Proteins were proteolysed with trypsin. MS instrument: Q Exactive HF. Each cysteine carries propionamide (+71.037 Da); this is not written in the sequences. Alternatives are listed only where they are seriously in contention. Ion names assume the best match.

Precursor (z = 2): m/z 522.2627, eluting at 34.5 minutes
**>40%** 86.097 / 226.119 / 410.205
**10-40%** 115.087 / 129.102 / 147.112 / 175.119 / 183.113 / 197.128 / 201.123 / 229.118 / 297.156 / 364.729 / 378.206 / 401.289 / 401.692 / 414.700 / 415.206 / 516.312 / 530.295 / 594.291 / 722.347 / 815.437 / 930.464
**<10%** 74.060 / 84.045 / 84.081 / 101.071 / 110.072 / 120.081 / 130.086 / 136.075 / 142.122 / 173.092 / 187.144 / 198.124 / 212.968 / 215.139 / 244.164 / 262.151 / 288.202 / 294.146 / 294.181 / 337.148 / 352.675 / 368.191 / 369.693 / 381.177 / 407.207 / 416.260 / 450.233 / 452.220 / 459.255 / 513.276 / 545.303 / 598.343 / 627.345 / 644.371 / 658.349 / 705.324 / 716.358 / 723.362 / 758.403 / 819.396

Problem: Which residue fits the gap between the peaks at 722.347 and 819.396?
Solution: The gap comes to 97.049. The residue that fits is proline (P), residue mass 97.053.

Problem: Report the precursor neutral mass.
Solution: With 1.00728 as the proton mass, (m/z − 1.00728) × 2 = 1042.511 Da.

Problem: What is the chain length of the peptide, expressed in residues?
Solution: 10 amino acid residues.

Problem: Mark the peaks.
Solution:
- 147.112: y1 +K
- 294.146: y2 +M[Oxidation]
- 381.177: y3 +S
- 452.220: y4 +A
- 594.291: y6 +AA
- 722.347: y7 +Q
- 819.396: y8 +P
- 410.205: y8^2
- 450.233: b4
- 129.102: y1-H2O
- 130.086: y1-NH3
- 459.255: y5-CH4SO
- 530.295: y6-CH4SO
- 658.349: y7-CH4SO
- 705.324: y7-NH3
- 352.675: y7-H2O^2
- 378.206: y8-CH4SO^2
- 401.692: y8-NH3^2
- 84.045: a1
- 197.128: a2
- 294.181: a3
- 198.124: int PQ-CO
- 226.119: int PQ
- 297.156: int PQA
- 368.191: int PQAA
- 84.081: imm(K-NH3)
- 86.097: imm(L/I)
- 101.071: imm(Q)

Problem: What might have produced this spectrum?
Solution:
#1 [Gln->pyro-Glu]-QIPQAAASM[Oxidation]K: secure
Likely also present: LDGNQDLIR/2 at m/z 522.28, with y1 175.119, b2 229.118, y2 288.202, y4 516.312, y5 644.371, y7 815.437, y8 930.464